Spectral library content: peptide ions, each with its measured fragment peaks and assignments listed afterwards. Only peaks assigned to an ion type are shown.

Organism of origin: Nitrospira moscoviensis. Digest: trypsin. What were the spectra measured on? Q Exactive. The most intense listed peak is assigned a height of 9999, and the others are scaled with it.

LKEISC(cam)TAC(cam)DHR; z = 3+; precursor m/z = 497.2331
110.0712, 3700 imm. H
112.0872, 917 imm. R-NH3
133.0428, 1137 imm. C(cam)
156.5923, 594 y2²⁺
158.0921, 1564 y1-NH3
175.1182, 9999 y1
205.0972, 479 y3-H2O²⁺
242.1858, 1034 b2
294.1205, 546 y4²⁺
312.1775, 7689 y2
371.2259, 799 b3
427.2024, 637 y3
460.1753, 482 y7²⁺
503.6941, 1124 y8²⁺
560.2375, 601 y9²⁺
587.2342, 2095 y4
615.7549, 567 y10-H2O²⁺
658.2686, 2289 y5
759.3159, 2342 y6
1006.3688, 1837 y8
Confidence in the match: high, 98%

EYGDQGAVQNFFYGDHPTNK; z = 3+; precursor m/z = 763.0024
173.0544, 1722 GD internal
186.0860, 900 QG internal
228.1329, 2330 VQ internal
235.1168, 1193 HP internal
243.1064, 1412 QN internal
244.0907, 1748 DQ internal
257.1228, 1313 QGA internal
261.1542, 2079 y2
265.1166, 9999 a2
275.1009, 6386 b2-H2O
301.1128, 2091 GDQ internal
310.1130, 989 GDH internal
332.1219, 842 b3-H2O
336.1181, 1140 YGD internal
342.1753, 1286 VQN internal
362.2015, 1459 y3
390.1755, 894 QNF internal
409.1828, 854 NFF internal
441.2433, 1400 y4-H2O
447.1476, 2219 b4-H2O
459.2532, 9374 y4
464.1750, 1147 YGDQ internal
473.1739, 907 YGDH internal
575.2095, 815 b5-H2O
578.3039, 1880 y5-H2O
596.3111, 3174 y5
632.2263, 3496 b6-H2O
703.2650, 1128 b7-H2O
711.3372, 1023 y6
725.3229, 738 y12-H2O²⁺
725.8264, 1042 y12-H2O²⁺ iso1
768.3569, 4011 y7
931.4201, 5307 y8
1078.4896, 4145 y9
1225.5547, 2007 y10
1322.5692, 861 y11-NH3
1339.5886, 2293 y11
1450.6328, 1126 y12-NH3
1467.6663, 922 y12
Confidence in the match: high, 99%

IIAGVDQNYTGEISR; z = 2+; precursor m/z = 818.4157
129.0646, 565 AG internal
136.0738, 537 imm. Y
175.1176, 2619 y1
199.1792, 9999 a2
227.1743, 5400 b2
228.1325, 1732 AGV internal
242.1478, 1911 IAG internal
244.0924, 918 DQ internal
262.1498, 1564 y2
298.2111, 556 b3
341.2172, 1033 IAGV internal
343.1582, 1164 VDQ internal
355.2333, 926 b4
375.2335, 1488 y3
561.2975, 1958 y5
662.3428, 3288 y6
825.4053, 2198 y7
922.4257, 781 y8-NH3
939.4493, 2610 y8
1067.5005, 2983 y9
1182.5267, 5239 y10
1338.6263, 2384 y12
1409.6501, 4589 y13
Confidence in the match: high, 99%

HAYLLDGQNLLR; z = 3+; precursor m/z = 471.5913
101.0709, 1159 imm. Q
110.0709, 6000 imm. H
136.0753, 1926 imm. Y
145.0600, 850 DG-CO internal
158.0919, 1538 y1-NH3
173.0553, 1297 DG internal
175.1179, 9773 y1
181.1075, 2070 a2
186.0862, 1333 GQ internal
200.1385, 1599 NL-CO internal
209.1018, 7266 b2
228.1333, 1525 NL internal
229.1164, 947 LD internal
235.1066, 906 AY internal
271.1752, 2391 y2-NH3
288.2025, 4401 y2
341.2157, 958 NLL internal
354.1539, 5552 b3-H2O
372.1642, 7902 b3
401.2852, 3152 y3
457.2517, 2878 a4
485.2477, 9999 b4
498.3027, 1373 y4-NH3
515.3270, 8119 y4
570.3323, 956 a5
598.3300, 1937 b5
626.3589, 1161 y5-NH3
643.3847, 1386 y5
683.3752, 1267 y6-NH3
700.4051, 4112 y6
815.4265, 2591 y7
Confidence in the match: high, 99%